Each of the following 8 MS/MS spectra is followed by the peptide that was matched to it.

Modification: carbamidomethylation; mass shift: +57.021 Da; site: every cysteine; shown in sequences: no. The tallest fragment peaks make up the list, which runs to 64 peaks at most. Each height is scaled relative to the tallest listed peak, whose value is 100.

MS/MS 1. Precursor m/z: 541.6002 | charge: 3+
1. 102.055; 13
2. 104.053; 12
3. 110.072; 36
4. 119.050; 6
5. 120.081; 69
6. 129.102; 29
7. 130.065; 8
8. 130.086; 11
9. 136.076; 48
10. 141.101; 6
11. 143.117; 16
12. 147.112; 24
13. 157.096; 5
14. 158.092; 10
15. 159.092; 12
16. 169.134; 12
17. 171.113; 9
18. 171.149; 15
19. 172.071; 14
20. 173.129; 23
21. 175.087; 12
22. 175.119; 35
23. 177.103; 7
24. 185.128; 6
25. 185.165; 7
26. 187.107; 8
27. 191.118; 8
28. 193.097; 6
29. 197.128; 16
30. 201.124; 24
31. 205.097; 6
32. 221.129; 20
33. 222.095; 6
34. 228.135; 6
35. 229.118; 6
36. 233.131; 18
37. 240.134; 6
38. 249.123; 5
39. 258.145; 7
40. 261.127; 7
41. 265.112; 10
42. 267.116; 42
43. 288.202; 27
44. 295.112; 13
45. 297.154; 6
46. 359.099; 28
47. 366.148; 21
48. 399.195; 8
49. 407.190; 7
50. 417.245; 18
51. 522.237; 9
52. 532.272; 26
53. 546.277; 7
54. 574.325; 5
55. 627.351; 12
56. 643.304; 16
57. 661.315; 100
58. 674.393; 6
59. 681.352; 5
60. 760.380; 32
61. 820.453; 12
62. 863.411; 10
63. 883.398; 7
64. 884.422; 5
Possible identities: {"MYAVGVGNAVEDELR": "99%"}
Peak assignments: 102.055: imm E, 104.053: imm M, 129.102: internal VG-CO, 136.076: imm Y, 143.117: internal AV-CO, 157.096: internal VG, 158.092: y1-NH3, 171.113: internal AV, 172.071: internal GN, 175.119: y1, 201.124: internal VE-CO, 228.135: internal AVG, 229.118: internal VE, 267.116: a2, 288.202: y2, 295.112: b2, 366.148: b3, 417.245: y3, 522.237: b5, 532.272: y4, 643.304: y5-H2O, 661.315: y5, 760.380: y6, 863.411: b9

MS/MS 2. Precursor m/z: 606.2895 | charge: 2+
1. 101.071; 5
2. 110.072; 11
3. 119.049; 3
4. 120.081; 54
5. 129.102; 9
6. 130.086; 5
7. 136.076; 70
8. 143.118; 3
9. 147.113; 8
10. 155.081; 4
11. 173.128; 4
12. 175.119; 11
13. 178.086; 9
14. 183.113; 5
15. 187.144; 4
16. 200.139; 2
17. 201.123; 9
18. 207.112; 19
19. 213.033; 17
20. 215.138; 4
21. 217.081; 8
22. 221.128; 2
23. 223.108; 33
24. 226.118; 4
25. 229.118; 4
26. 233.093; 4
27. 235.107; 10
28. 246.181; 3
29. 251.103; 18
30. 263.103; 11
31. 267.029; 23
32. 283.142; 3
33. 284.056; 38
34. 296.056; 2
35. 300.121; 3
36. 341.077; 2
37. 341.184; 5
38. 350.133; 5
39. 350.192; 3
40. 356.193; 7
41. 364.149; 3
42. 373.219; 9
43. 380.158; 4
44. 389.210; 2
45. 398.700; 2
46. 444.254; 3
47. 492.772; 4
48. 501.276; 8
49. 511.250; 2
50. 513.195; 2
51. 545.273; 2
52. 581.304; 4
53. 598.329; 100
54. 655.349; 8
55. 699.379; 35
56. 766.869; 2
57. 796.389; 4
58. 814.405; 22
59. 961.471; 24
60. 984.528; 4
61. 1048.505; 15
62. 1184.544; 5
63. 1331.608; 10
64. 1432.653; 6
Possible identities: {"YSFDTPGAPTR": "99%"}
Peak assignments: 120.081: imm F, 136.076: imm Y, 155.081: internal PG, 175.119: y1, 207.112: internal SF-CO, 217.081: internal DT, 223.108: a2, 226.118: internal PGA, 233.093: b2-H2O, 235.107: internal SF, 251.103: b2, 263.103: internal FD, 341.184: y7-H2O 2+, 350.133: internal SFD, 350.192: y7 2+, 356.193: y3-NH3, 364.149: internal FDT, 373.219: y3, 380.158: b3-H2O, 398.700: y8-H2O 2+, 444.254: y4, 501.276: y5, 513.195: b4, 581.304: y6-NH3, 598.329: y6, 699.379: y7, 796.389: y8-H2O, 814.405: y8, 961.471: y9, 1048.505: y10

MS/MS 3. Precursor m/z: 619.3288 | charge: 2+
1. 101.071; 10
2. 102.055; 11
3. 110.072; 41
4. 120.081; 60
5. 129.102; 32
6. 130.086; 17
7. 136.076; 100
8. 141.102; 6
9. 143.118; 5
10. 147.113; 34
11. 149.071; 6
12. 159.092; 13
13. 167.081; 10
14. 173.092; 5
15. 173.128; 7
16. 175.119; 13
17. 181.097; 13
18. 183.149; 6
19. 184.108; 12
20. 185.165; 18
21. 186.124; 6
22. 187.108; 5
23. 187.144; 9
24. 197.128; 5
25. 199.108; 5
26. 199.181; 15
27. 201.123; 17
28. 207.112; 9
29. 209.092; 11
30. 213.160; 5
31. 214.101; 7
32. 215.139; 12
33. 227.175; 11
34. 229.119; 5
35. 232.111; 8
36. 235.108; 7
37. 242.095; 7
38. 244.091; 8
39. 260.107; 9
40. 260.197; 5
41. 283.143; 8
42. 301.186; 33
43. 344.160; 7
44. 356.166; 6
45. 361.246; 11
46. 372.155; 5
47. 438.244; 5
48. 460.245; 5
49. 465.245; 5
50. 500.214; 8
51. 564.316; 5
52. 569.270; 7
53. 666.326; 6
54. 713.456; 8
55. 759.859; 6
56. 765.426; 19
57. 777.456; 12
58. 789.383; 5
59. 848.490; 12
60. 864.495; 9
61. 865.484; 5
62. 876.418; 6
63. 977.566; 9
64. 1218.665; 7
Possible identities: {"EPYAGM(ox)LVTLK": "99%"}
Peak assignments: 102.055: a1, 129.102: y1-H2O, 130.086: y1-NH3, 136.076: imm Y, 147.113: y1, 199.108: a2, 209.092: b2-H2O, 260.197: y2, 361.246: y3, 372.155: b3-H2O, 500.214: b5-H2O, 713.456: y7-CH4SO, 777.456: y7, 848.490: y8

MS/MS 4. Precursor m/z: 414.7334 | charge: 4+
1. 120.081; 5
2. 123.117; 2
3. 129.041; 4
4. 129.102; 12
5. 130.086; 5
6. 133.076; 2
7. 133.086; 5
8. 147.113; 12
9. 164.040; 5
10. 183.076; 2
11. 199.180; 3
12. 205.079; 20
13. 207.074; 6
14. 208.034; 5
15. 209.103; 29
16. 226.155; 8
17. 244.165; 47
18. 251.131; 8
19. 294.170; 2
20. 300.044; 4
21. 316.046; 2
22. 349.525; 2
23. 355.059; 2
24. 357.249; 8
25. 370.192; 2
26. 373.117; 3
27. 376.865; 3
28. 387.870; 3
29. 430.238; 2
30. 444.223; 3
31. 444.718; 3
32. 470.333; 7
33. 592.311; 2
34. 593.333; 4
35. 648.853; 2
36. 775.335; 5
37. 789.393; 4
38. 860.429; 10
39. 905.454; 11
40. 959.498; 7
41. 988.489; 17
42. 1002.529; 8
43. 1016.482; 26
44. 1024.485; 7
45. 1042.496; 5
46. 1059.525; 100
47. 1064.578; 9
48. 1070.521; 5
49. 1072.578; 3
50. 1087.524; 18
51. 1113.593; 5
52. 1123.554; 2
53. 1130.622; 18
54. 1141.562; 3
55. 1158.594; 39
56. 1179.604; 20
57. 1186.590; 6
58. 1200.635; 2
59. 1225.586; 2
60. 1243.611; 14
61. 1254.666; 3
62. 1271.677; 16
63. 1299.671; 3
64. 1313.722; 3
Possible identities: {"QSERETELRGLLPK": "90%"}
Peak assignments: 129.102: y1-H2O, 130.086: y1-NH3, 147.113: y1, 226.155: y2-H2O, 244.165: y2, 357.249: y3, 470.333: y4, 1186.590: b10, 1271.677: a11, 1299.671: b11

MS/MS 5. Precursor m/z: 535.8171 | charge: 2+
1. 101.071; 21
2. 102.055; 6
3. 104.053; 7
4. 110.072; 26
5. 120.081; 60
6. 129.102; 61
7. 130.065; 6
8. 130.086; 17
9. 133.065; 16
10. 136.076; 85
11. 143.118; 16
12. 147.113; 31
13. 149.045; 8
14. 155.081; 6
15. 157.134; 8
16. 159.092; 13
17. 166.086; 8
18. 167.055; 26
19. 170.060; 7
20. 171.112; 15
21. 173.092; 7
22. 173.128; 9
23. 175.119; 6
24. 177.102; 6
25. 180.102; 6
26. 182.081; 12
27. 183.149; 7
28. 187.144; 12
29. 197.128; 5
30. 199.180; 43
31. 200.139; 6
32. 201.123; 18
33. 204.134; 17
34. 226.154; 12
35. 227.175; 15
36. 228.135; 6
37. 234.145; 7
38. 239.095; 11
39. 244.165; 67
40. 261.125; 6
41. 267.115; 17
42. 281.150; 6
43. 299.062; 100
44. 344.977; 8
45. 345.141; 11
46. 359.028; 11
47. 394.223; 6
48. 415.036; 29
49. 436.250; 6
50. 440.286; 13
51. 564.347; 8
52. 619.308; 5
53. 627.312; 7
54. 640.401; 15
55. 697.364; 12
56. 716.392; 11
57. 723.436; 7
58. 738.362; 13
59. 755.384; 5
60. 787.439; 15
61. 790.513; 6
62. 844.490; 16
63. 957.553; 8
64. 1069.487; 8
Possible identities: {"LGLM(ox)SLPVPK": "99%"}
Peak assignments: 104.053: imm M, 129.102: y1-H2O, 130.086: y1-NH3, 143.118: a2, 147.113: y1, 171.112: b2, 226.154: y2-H2O, 244.165: y2, 394.223: y7 2+, 440.286: y4, 640.401: y6, 723.436: y7-CH4SO, 787.439: y7, 957.553: y9

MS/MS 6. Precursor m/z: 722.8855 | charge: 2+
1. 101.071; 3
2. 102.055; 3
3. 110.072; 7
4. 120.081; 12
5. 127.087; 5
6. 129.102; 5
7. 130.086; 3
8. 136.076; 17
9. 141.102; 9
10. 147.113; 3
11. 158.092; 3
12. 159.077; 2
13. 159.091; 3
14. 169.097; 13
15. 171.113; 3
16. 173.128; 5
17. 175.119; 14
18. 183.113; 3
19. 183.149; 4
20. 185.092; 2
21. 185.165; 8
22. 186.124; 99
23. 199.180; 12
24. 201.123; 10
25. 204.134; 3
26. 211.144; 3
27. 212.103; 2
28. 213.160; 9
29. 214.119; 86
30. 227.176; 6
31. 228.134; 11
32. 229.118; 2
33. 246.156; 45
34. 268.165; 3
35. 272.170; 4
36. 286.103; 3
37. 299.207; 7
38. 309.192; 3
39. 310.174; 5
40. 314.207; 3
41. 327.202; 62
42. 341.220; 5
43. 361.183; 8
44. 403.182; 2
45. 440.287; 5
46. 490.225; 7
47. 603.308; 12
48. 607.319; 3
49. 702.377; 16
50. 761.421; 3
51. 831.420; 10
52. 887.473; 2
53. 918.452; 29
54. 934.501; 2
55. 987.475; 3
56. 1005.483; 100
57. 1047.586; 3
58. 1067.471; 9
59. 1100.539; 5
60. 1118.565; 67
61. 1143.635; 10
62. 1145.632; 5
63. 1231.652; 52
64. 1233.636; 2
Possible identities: {"NVLLSSEVLEDAR": "99%"}
Peak assignments: 102.055: imm E, 158.092: y1-NH3, 173.128: internal LS-CO, 175.119: y1, 183.113: internal LS-H2O, 185.165: internal VL-CO, 186.124: a2, 199.180: internal LL-CO, 201.123: internal LS, 213.160: internal VL, 214.119: b2, 227.176: internal LL, 229.118: internal EV, 246.156: y2, 299.207: a3, 309.192: b3-H2O, 310.174: b3-NH3, 314.207: internal LLS, 327.202: b3, 361.183: y3, 403.182: internal SSEV, 440.287: b4, 490.225: y4, 603.308: y5, 607.319: y11-H2O 2+, 702.377: y6, 831.420: y7, 918.452: y8, 987.475: y9-H2O, 1005.483: y9, 1118.565: y10, 1231.652: y11

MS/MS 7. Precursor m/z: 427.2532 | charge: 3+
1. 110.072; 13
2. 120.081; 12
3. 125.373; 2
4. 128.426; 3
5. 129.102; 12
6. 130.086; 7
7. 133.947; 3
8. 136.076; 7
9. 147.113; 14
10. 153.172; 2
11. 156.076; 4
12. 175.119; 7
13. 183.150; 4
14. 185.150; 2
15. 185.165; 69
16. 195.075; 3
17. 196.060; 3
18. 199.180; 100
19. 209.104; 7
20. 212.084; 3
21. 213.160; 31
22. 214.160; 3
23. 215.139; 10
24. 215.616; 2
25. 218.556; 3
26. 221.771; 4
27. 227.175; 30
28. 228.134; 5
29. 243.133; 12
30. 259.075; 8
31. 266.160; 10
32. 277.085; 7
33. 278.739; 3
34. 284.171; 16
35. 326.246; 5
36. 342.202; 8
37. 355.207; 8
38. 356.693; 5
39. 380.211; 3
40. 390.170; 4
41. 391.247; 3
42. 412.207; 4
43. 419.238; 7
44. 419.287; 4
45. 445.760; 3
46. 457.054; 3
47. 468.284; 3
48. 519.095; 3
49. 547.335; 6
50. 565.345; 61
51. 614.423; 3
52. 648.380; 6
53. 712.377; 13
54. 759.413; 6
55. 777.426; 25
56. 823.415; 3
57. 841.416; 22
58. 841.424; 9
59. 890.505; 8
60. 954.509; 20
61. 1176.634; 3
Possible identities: {"LLVLEM(ox)PLAHK": "99%"}
Peak assignments: 110.072: imm H, 129.102: y1-H2O, 130.086: y1-NH3, 147.113: y1, 185.165: internal LV-CO, 199.180: a2, 209.104: internal AH, 213.160: internal LV, 215.139: internal LE-CO, 227.175: b2, 243.133: internal LE, 259.075: internal EM(ox)-H2O, 266.160: y2-H2O, 277.085: internal EM(ox), 284.171: y2, 326.246: b3, 342.202: internal VLE, 355.207: y3, 356.693: y6 2+, 390.170: internal LEM(ox), 412.207: y7-H2O 2+, 419.238: internal PLAH, 565.345: y5, 648.380: y6-CH4SO, 712.377: y6, 777.426: y7-CH4SO, 823.415: y7-H2O, 841.424: y7, 890.505: y8-CH4SO, 954.509: y8

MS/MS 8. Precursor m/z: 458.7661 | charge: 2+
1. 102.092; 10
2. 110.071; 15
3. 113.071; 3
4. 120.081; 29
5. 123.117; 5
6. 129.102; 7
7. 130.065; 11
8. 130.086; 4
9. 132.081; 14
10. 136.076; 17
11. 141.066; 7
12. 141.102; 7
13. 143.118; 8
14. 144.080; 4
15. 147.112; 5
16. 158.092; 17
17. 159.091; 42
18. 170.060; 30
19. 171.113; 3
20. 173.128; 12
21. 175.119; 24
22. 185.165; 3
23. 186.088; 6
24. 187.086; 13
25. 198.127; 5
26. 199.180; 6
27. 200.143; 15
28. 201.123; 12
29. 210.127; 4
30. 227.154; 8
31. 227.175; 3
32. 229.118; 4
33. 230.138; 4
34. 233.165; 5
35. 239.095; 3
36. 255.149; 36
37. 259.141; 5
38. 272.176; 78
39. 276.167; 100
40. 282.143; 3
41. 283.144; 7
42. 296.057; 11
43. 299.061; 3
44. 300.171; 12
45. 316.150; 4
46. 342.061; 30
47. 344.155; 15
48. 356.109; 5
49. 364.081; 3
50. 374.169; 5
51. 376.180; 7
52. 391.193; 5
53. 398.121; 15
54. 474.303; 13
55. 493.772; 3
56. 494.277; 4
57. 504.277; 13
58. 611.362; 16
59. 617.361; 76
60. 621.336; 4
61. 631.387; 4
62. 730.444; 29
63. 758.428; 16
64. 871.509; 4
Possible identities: {"WILLDTR": "99%"}
Peak assignments: 158.092: y1-NH3, 159.091: imm W, 175.119: y1, 199.180: internal IL-CO, 201.123: internal LD-CO, 227.175: internal IL, 229.118: internal LD, 259.141: y2-NH3, 272.176: a2, 276.167: y2, 300.171: b2, 374.169: y3-NH3, 391.193: y3, 504.277: y4, 617.361: y5, 730.444: y6

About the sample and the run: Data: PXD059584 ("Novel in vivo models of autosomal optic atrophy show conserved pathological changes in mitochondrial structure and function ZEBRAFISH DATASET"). Species of origin: Danio rerio. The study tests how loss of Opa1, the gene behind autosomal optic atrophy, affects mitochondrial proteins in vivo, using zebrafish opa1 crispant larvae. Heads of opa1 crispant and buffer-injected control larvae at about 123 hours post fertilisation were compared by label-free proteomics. The sample was digested using trypsin. Mass spectrometer: Q Exactive. The software merged each recognised isotope cluster into one peak at charge 1.